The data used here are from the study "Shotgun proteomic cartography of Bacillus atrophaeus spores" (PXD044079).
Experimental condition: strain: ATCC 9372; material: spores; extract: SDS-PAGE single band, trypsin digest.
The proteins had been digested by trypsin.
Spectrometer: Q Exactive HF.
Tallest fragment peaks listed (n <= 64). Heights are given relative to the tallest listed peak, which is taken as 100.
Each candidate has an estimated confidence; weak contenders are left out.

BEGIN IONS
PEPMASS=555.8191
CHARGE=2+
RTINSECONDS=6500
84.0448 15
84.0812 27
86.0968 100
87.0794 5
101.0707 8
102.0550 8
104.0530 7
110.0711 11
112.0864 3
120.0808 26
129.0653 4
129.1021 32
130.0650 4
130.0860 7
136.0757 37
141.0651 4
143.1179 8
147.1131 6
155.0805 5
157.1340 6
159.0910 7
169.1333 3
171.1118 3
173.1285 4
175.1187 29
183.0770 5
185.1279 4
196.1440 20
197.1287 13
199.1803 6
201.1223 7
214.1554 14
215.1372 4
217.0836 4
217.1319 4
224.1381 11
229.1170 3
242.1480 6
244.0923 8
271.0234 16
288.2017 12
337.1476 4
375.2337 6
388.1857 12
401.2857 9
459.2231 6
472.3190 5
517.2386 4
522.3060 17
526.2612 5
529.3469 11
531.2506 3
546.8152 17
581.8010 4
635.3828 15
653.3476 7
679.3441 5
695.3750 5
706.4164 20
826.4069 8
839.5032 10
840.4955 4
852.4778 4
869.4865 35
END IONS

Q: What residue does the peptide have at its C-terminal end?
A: R (arginine).

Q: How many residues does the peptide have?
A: Peptide length = 9 residues.

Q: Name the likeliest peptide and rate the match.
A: QLYALFSIR
Conf.: 99%
Next best: none

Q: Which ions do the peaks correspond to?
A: 84.0448 [immonium Q-NH3]; 86.0968 [immonium L/I]; 101.0707 [a1]; 112.0864 [immonium R-NH3]; 120.0808 [immonium F]; 136.0757 [immonium Y]; 157.1340 [internal-AL-CO]; 173.1285 [internal-SI-CO]; 175.1187 [y1]; 185.1279 [internal-AL]; 201.1223 [internal-SI]; 214.1554 [a2]; 224.1381 [b2-H2O]; 242.1480 [b2]; 288.2017 [y2]; 375.2337 [y3]; 388.1857 [b3-NH3]; 459.2231 [b4-NH3]; 522.3060 [y4]; 546.8152 [parent-H2O²⁺]; 635.3828 [y5]; 706.4164 [y6]; 869.4865 [y7]

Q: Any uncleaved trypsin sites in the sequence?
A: It has none.

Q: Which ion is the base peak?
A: It is immonium L/I at m/z 86.0968: the immonium ion of leucine or isoleucine.

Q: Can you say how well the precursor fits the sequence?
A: The theoretical m/z is 555.8189, which gives an error of +0.3 ppm.

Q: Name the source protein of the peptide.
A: DUF2515 domain-containing protein (BATR1942_09010, A0ABM5LXS1), residues 305 to 313.